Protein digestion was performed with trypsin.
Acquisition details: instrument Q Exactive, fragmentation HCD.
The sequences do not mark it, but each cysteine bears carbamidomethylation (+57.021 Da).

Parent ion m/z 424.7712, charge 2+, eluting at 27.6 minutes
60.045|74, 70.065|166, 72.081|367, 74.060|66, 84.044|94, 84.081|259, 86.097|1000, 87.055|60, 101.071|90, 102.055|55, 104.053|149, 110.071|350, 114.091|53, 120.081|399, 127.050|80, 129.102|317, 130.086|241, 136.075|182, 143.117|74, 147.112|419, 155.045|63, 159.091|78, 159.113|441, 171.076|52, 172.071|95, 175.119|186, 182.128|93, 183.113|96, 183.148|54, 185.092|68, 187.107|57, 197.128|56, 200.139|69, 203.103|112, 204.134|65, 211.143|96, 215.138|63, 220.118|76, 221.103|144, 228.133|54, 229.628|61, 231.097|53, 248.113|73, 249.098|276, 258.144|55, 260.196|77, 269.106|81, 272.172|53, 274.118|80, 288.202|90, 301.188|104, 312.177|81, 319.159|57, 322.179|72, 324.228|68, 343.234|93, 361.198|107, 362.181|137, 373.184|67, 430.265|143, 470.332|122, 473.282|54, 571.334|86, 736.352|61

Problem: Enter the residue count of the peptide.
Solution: 7 residues in total.

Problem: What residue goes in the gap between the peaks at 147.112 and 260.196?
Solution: That is a gap of 113.084, so it matches leucine or isoleucine (L/I) (residue mass 113.084).

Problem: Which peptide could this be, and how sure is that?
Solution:
1. QHLPLIK (confidence 95%)

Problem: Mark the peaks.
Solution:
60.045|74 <?>, 70.065|166 <Imm-P>, 72.081|367 <?>, 74.060|66 <?>, 84.044|94 <Imm-Q-NH3>, 84.081|259 <Imm-K-NH3>, 86.097|1000 <Imm-L/I>, 87.055|60 <?>, 101.071|90 <a1>, 102.055|55 <?>, 104.053|149 <?>, 110.071|350 <Imm-H>, 114.091|53 <?>, 120.081|399 <?>, 127.050|80 <?>, 129.102|317 <y1-H2O>, 130.086|241 <y1-NH3>, 136.075|182 <?>, 143.117|74 <?>, 147.112|419 <y1>, 155.045|63 <?>, 159.091|78 <?>, 159.113|441 <?>, 171.076|52 <?>, 172.071|95 <?>, 175.119|186 <?>, 182.128|93 <?>, 183.113|96 <?>, 183.148|54 <?>, 185.092|68 <?>, 187.107|57 <?>, 197.128|56 <?>, 200.139|69 <?>, 203.103|112 <?>, 204.134|65 <?>, 211.143|96 <?>, 215.138|63 <?>, 220.118|76 <?>, 221.103|144 <?>, 228.133|54 <?>, 229.628|61 <b4-H2O²⁺>, 231.097|53 <?>, 248.113|73 <b2-H2O>, 249.098|276 <b2-NH3>, 258.144|55 <?>, 260.196|77 <y2>, 269.106|81 <?>, 272.172|53 <?>, 274.118|80 <?>, 288.202|90 <?>, 301.188|104 <?>, 312.177|81 <?>, 319.159|57 <?>, 322.179|72 <?>, 324.228|68 <LPL internal>, 343.234|93 <?>, 361.198|107 <b3-H2O>, 362.181|137 <b3-NH3>, 373.184|67 <?>, 430.265|143 <?>, 470.332|122 <y4>, 473.282|54 <?>, 571.334|86 <b5-H2O>, 736.352|61 <?>

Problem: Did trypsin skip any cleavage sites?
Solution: None present.

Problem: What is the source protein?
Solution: Fibrinogen alpha chain (FGA, P02671), residues 219 to 225.

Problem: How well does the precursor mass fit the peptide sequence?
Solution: Calculated m/z 424.7713 implies an error of -0.1 ppm.